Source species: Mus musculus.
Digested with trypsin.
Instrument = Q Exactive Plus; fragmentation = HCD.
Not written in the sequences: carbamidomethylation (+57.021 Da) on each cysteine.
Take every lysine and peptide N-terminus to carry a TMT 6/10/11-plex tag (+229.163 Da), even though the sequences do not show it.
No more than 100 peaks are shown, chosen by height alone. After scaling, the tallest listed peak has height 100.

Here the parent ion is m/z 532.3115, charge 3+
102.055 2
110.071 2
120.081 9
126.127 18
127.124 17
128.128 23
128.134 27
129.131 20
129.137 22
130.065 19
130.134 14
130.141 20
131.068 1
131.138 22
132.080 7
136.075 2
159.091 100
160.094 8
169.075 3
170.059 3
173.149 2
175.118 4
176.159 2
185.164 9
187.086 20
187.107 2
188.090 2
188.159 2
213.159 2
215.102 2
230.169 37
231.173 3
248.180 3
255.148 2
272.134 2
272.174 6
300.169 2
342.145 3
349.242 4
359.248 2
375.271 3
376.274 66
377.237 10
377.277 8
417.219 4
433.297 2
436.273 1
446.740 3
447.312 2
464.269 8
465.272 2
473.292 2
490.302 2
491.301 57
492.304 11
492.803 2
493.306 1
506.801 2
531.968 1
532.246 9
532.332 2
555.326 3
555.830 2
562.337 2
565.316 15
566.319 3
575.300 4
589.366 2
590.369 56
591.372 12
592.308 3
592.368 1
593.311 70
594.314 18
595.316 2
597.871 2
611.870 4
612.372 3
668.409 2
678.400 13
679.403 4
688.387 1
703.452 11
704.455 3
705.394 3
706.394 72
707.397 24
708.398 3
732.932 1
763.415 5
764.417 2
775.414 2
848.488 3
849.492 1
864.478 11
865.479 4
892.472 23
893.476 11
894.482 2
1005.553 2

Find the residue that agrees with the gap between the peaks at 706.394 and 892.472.
The two peaks differ by 186.078; this matches tryptophan (W), residue mass 186.079.

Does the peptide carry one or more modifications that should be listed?
No.

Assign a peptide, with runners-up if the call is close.
FSELWIVDK, 99%

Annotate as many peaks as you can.
376.274 y1, 491.301 y2, 590.369 y3, 703.452 y4, 377.237 b1, 464.269 b2, 593.311 b3, 706.394 b4, 892.472 b5, 1005.553 b6, 359.248 y1-NH3, 473.292 y2-H2O, 575.300 b3-H2O, 688.387 b4-H2O, 349.242 a1, 436.273 a2, 565.316 a3, 678.400 a4, 864.478 a5, 185.164 int IV-CO, 187.107 int VD-CO, 213.159 int IV, 215.102 int VD, 272.174 int LW-CO, 300.169 int LW, 102.055 Imm-E, 120.081 Imm-F, 159.091 Imm-W, 230.169 cleaved tag, 126.127 reporter ion, 127.124 reporter ion, 128.128 reporter ion, 128.134 reporter ion, 129.131 reporter ion, 129.137 reporter ion, 130.134 reporter ion, 130.141 reporter ion, 131.138 reporter ion, 160.094 Imm-W isotope, 231.173 cleaved tag isotope, 377.277 y1 isotope, 465.272 b2 isotope, 492.304 y2 isotope, 493.306 y2 2nd isotope, 566.319 a3 isotope, 591.372 y3 isotope, 594.314 b3 isotope, 595.316 b3 2nd isotope, 679.403 a4 isotope, 704.455 y4 isotope, 707.397 b4 isotope, 708.398 b4 2nd isotope, 865.479 a5 isotope, 893.476 b5 isotope, 894.482 b5 2nd isotope